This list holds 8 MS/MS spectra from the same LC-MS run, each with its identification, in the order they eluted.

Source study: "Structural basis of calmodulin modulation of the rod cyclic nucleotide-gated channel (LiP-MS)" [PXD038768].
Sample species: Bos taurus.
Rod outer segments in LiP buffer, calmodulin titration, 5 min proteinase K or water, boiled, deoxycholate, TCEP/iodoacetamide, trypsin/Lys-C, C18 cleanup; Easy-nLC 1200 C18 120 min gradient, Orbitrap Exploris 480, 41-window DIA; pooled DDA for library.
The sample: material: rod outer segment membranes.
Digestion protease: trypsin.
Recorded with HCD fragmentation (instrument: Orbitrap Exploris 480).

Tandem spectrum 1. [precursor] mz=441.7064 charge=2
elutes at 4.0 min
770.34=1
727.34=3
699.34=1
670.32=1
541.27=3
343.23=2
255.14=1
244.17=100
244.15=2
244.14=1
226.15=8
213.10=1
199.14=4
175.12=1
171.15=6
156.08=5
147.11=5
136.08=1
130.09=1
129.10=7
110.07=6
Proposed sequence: RAPTDEGH
Confidence: 0.90
Modifications: none
Calculated mass: 881.3991 Da
Matched intensity: 13%
Precursor neutral mass: 881.398 Da
Residues the ladder does not order: R1-D5
Fragment matches: y1 = 156.08; y2 = 213.10; b5 = 541.27; b6 = 670.32; b7 = 727.34; a7 = 699.34; imm(H) = 110.07

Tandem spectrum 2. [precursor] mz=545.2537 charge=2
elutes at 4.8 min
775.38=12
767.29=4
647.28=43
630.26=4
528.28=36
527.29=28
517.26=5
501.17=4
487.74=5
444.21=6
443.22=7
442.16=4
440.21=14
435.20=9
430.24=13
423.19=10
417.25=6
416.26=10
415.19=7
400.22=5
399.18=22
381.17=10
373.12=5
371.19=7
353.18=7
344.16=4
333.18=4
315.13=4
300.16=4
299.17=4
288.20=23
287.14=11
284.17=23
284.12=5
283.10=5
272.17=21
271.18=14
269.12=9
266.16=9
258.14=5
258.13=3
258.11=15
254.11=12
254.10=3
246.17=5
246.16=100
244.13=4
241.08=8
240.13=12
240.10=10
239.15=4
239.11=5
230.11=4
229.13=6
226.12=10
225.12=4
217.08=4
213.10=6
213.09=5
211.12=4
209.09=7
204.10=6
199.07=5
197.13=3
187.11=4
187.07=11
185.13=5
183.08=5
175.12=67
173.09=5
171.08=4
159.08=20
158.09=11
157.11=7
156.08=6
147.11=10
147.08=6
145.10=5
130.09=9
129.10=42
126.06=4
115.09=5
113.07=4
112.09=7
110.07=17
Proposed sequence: DAQKPDC[Carbamidomethyl]QK
Confidence: 0.98
Modifications: carbamidomethylation on C7
Calculated mass: 1088.4921 Da
Matched intensity: 20%
Precursor neutral mass: 1088.493 Da
Residues the ladder does not order: P5-D6, C7-Q8
Fragment matches: y1 = 147.11; y3 = 435.20; y5 = 647.28; y6 = 775.38; y8^2 = 487.74; b2 = 187.07; b3 = 315.13; y1-H2O = 129.10; y1-NH3 = 130.09; y2-NH3 = 258.14; y5-NH3 = 630.26; a2 = 159.08; a3 = 287.14

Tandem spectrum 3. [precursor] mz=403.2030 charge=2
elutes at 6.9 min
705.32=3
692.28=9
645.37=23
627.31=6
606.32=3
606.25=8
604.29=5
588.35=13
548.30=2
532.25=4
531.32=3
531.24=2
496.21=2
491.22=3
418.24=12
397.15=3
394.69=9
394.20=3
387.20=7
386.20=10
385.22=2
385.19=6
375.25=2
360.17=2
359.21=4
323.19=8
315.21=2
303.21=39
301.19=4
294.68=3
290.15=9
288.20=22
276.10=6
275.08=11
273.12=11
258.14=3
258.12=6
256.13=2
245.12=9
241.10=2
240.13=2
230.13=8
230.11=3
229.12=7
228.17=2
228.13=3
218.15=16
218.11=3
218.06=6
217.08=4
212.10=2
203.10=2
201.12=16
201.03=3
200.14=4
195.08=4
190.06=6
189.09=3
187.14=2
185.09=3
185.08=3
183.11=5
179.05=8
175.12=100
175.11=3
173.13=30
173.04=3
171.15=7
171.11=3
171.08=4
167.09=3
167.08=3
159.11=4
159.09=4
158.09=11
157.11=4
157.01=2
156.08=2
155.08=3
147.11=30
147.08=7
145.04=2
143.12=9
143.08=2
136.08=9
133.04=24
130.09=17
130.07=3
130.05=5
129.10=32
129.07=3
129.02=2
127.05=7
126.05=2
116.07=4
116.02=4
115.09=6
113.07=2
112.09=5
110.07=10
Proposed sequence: C[Carbamidomethyl]GGIDKR
Confidence: 0.99
Modifications: carbamidomethylation on C1
Calculated mass: 804.3912 Da
Matched intensity: 37%
Precursor neutral mass: 804.391 Da
Residues the ladder does not order: none
Fragment matches: y1 = 175.12; y2 = 303.21; y3 = 418.24; y4 = 531.32; y5 = 588.35; y5^2 = 294.68; y6 = 645.37; y6^2 = 323.19; b2 = 218.06; b3 = 275.08; y1-H2O = 157.11; y1-NH3 = 158.09; a1 = 133.04; a2 = 190.06; parent-H2O^2 = 394.20; parent-NH3^2 = 394.69; int GGI = 228.13; imm(R-NH3) = 112.09

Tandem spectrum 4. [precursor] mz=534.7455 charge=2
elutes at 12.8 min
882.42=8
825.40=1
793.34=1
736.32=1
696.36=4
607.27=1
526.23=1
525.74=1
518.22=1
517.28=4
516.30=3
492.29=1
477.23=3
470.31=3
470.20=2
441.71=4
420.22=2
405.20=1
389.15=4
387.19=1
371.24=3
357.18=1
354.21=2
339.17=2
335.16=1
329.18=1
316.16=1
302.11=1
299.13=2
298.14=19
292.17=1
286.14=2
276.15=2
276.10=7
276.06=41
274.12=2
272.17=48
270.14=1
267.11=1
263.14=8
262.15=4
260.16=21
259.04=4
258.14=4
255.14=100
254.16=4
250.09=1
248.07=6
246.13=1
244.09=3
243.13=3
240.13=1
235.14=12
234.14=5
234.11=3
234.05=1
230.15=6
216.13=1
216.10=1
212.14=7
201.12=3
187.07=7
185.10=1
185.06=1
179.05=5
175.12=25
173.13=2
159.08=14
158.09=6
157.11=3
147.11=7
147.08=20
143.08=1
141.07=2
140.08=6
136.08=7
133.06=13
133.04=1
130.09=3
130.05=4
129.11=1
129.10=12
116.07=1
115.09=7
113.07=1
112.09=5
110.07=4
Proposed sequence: DAGEYKEEK
Confidence: 0.90
Modifications: none
Calculated mass: 1067.4771 Da
Matched intensity: 16%
Precursor neutral mass: 1067.476 Da
Residues the ladder does not order: Y5-K6
Fragment matches: y1 = 147.11; y2 = 276.15; y3 = 405.20; y5 = 696.36; y6 = 825.40; y7 = 882.42; y7^2 = 441.71; y8^2 = 477.23; b2 = 187.07; b3 = 244.09; b7 = 793.34; y1-H2O = 129.10; y1-NH3 = 130.09; y2-H2O = 258.14; y3-H2O = 387.19; a2 = 159.08; a3 = 216.10; parent-H2O^2 = 525.74; parent-NH3^2 = 526.23; imm(Y) = 136.08

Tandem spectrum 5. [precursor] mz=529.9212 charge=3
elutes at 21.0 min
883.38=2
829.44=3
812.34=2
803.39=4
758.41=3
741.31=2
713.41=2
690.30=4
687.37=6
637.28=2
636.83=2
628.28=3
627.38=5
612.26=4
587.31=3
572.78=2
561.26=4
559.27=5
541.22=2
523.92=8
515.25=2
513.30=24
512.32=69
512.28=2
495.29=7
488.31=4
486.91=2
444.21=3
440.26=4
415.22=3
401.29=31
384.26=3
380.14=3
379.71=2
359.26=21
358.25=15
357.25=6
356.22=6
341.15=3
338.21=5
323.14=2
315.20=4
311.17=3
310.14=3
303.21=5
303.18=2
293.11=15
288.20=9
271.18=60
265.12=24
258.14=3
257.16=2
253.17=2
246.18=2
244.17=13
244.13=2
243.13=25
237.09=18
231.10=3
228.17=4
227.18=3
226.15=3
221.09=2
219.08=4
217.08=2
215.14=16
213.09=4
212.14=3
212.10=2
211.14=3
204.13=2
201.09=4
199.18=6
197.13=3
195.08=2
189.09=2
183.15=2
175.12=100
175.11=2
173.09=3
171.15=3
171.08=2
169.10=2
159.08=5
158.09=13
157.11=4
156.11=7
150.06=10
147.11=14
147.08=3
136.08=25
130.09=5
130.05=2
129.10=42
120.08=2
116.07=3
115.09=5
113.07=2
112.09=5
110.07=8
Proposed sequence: EGEKDAEAAKEDAPK
Confidence: 0.90
Modifications: none
Calculated mass: 1586.7424 Da
Matched intensity: 18%
Precursor neutral mass: 1586.742 Da
Residues the ladder does not order: G2-E3, D5-E7, E11-D12
Fragment matches: y1 = 147.11; y2 = 244.17; y3 = 315.20; y5 = 559.27; y6 = 687.37; y7 = 758.41; y7^2 = 379.71; y8 = 829.44; y8^2 = 415.22; y11^2 = 572.78; y12^2 = 636.83; y14^3 = 486.91; b4 = 444.21; b10^2 = 515.25; b12^2 = 637.28; y1-H2O = 129.10; y1-NH3 = 130.09; y2-H2O = 226.15; b5-H2O = 541.22; b6-H2O = 612.26; b7-H2O = 741.31; b8-H2O = 812.34; b9-H2O = 883.38; b12-H2O^2 = 628.28; a2 = 159.08; parent-H2O^3 = 523.92

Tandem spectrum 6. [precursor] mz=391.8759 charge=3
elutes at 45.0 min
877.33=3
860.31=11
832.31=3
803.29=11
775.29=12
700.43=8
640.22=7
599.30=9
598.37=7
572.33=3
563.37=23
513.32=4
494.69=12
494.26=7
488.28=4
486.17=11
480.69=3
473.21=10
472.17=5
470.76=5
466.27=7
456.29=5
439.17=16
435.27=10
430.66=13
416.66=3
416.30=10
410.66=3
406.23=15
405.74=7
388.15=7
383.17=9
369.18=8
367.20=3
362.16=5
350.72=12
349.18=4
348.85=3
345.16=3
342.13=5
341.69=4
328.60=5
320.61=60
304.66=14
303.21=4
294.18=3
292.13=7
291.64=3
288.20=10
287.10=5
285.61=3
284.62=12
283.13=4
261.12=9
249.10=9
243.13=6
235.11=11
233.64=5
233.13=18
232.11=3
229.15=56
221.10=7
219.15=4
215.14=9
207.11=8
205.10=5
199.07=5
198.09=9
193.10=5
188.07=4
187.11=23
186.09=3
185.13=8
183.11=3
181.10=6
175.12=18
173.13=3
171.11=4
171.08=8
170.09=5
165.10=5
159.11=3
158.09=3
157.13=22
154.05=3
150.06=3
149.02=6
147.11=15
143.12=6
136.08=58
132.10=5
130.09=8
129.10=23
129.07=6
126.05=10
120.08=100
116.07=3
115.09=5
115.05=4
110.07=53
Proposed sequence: [Gln->pyro-Glu]-QSFQHFLRK
Confidence: 0.98
Modifications: cyclisation to pyroglutamate on the N-terminus
Calculated mass: 1172.6091 Da
Matched intensity: 28%
Precursor neutral mass: 1172.606 Da
Residues the ladder does not order: Q1-S2, F3-Q4
Fragment matches: y1 = 147.11; y2 = 303.21; y3 = 416.30; y4 = 563.37; y5 = 700.43; y5^2 = 350.72; y7^2 = 488.28; b2 = 199.07; y1-H2O = 129.10; y1-NH3 = 130.09; y6-NH3^2 = 406.23; a2 = 171.08; imm(H) = 110.07; imm(F) = 120.08

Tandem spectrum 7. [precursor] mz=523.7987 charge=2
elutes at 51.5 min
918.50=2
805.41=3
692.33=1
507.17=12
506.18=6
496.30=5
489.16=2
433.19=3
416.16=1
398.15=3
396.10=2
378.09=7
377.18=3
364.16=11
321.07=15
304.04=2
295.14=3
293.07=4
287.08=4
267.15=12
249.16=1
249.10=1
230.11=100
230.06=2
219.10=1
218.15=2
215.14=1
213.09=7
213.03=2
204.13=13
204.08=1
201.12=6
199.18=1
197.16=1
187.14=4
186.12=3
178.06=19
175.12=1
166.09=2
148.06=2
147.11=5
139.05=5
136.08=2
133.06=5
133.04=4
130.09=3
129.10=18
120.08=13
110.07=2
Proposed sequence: KLIDEMVAK
Confidence: 0.90
Modifications: none
Calculated mass: 1045.5842 Da
Matched intensity: 13%
Precursor neutral mass: 1045.583 Da
Residues the ladder does not order: D4-V7
Fragment matches: y1 = 147.11; y2 = 218.15; y6 = 692.33; y7 = 805.41; y8 = 918.50; y1-H2O = 129.10; y1-NH3 = 130.09; y2-NH3 = 201.12

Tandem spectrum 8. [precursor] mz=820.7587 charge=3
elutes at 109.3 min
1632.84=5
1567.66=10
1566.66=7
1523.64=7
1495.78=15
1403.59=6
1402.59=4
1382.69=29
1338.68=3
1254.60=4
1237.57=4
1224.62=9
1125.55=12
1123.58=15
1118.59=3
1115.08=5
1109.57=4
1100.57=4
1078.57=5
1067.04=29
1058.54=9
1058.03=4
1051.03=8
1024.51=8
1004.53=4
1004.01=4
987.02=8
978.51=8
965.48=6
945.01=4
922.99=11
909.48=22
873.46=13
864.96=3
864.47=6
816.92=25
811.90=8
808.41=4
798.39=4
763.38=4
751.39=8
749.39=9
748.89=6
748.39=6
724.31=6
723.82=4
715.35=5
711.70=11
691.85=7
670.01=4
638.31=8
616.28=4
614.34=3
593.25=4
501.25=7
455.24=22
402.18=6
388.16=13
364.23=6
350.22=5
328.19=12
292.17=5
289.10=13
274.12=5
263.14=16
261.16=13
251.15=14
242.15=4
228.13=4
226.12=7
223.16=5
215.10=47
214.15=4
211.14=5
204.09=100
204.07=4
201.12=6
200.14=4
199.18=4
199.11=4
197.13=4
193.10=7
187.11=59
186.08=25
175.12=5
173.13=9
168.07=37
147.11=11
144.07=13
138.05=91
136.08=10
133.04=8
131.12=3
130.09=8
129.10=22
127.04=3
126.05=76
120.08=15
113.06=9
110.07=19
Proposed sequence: DVIC[Carbamidomethyl]QVLHLGTVTDYRETVNK
Confidence: 0.99
Modifications: carbamidomethylation on C4
Calculated mass: 2459.2479 Da
Matched intensity: 53%
Precursor neutral mass: 2459.254 Da
Residues the ladder does not order: D1-V2, G10-T11, Y15-T18
Fragment matches: y1 = 147.11; y2 = 261.16; y7 = 909.48; y7^2 = 455.24; y8 = 1024.51; y9 = 1125.55; y10 = 1224.62; y12 = 1382.69; y12^2 = 691.85; y13 = 1495.78; y13^2 = 748.39; y14 = 1632.84; y14^2 = 816.92; y15^2 = 873.46; y16^2 = 922.99; y17^2 = 987.02; y18^2 = 1067.04; y18^3 = 711.70; y19^2 = 1123.58; y19^3 = 749.39; b2 = 215.10; b3 = 328.19; b5 = 616.28; b6 = 715.35; b8 = 965.48; b9 = 1078.57; b18^2 = 1051.03; b19^2 = 1100.57; y1-H2O = 129.10; y1-NH3 = 130.09; y14-NH3^2 = 808.41; y15-H2O^2 = 864.47; y15-NH3^2 = 864.96; y17-NH3^2 = 978.51; y18-H2O^2 = 1058.03; y18-NH3^2 = 1058.54; y19-NH3^2 = 1115.08; a2 = 187.11; int TV-CO = 173.13; int QV-CO = 200.14; int TV = 201.12; int LH-CO = 223.16; int QV = 228.13; int LH = 251.15; int IC[Carbamidomethyl] = 274.12; int C[Carbamidomethyl]Q = 289.10; int VLH = 350.22; int LHL = 364.23; int C[Carbamidomethyl]QV = 388.16; int IC[Carbamidomethyl]Q = 402.18; int VIC[Carbamidomethyl]Q = 501.25; imm(H) = 110.07; imm(C(cam)) = 133.04; imm(Y) = 136.08; y13^2 isotope = 748.89